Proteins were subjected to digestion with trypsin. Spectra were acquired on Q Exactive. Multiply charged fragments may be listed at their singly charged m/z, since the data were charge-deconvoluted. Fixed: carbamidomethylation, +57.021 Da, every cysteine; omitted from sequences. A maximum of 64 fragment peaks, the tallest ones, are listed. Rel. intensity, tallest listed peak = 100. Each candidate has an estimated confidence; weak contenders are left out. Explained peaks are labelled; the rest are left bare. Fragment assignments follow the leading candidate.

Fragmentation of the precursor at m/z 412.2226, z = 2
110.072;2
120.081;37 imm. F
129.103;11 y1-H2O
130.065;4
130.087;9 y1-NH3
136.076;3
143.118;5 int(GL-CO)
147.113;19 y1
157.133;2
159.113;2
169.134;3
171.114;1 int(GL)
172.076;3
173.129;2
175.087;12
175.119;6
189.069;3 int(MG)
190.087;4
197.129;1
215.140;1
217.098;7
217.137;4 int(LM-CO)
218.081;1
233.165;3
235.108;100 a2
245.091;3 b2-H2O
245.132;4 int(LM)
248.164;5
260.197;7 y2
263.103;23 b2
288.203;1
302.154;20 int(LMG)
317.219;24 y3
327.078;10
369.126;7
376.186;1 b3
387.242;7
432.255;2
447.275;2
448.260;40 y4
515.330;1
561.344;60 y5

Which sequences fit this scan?
1) DFLMGLK (99%)

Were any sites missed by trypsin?
No site was missed.

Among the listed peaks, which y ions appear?
y1, y2, y3, y4 and y5.

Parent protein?
Leucine-rich repeat protein (LRRP) (Tb05.3C6.260, Q582D8), residues 152 to 158.

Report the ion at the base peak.
The m/z 235.108 peak is a2, meaning the first 2 residues (DF), charge 1+, minus CO.